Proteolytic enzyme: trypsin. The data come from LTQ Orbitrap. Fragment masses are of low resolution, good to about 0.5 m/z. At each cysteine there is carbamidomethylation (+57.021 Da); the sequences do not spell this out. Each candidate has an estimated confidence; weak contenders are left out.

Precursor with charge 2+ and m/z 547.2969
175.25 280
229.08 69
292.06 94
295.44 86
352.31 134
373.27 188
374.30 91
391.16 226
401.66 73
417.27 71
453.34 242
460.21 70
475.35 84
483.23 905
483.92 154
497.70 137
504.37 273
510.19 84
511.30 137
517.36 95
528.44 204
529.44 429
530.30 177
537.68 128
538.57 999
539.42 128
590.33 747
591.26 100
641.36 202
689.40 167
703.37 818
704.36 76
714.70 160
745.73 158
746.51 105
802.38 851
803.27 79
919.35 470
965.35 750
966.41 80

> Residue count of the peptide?
The peptide is 8 residues long.

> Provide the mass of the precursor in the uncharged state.
By the relation M = (m/z − 1.00728) × 2, M is 1092.579 Da.

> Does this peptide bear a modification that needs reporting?
No modification to report.

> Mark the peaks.
y1 175.25
b2 292.06
y5^2+ 352.31
b3-H2O 373.27
b3 391.16
y6^2+ 401.66
y3 453.34
b7^2+ 460.21
y7^2+ 483.23
b4 504.37
precursor-H2O^2+ 538.57
y4 590.33
y4 isotope 591.26
b5 641.36
y5 703.37
y5 isotope 704.36
y6 802.38
y6 isotope 803.27
b7 919.35
y7 965.35
y7 isotope 966.41

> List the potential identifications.
KYVIHYDR - firm